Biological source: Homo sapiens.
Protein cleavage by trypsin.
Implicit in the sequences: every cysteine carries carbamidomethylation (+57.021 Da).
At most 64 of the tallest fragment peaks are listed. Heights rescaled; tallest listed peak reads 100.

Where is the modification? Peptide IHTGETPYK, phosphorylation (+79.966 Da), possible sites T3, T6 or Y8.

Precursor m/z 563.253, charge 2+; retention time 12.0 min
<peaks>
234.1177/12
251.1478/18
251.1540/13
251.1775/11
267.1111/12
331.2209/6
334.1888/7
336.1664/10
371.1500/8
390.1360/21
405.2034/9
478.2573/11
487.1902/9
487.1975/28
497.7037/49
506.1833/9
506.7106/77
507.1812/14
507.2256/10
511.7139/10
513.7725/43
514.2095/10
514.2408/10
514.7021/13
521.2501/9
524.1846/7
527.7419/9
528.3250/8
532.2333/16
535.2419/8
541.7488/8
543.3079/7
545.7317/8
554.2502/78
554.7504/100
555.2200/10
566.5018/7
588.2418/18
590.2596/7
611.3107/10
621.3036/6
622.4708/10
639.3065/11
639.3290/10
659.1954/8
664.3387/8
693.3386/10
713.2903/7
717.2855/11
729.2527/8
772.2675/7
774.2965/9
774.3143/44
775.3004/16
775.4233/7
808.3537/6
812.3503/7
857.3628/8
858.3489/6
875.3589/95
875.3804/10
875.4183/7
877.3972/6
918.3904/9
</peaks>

So it is Y8: IHTGETPY[+79.9663]K. The assignment to Y8 agrees with y2+ at 390.1360, y3+ at 487.1975 and b6+ at 639.3065, while the assignment to T6 does not. y2+ at 390.1360, y3+ at 487.1975 and y6+ at 774.3143 can be matched with the modification on Y8, but not with it on T3.

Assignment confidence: secure
Identified fragments:
251.1478 b2+
334.1888 b3-H2O+
390.1360 y2+
487.1975 y3+
497.7037 y8-H2O++
506.7106 y8++
554.2502 precursor-H2O++
554.7504 precursor-H2O++ isotope
588.2418 y4+
611.3107 a6+
621.3036 b6-H2O+
639.3065 b6+
717.2855 y5+
774.3143 y6+
875.3589 y7+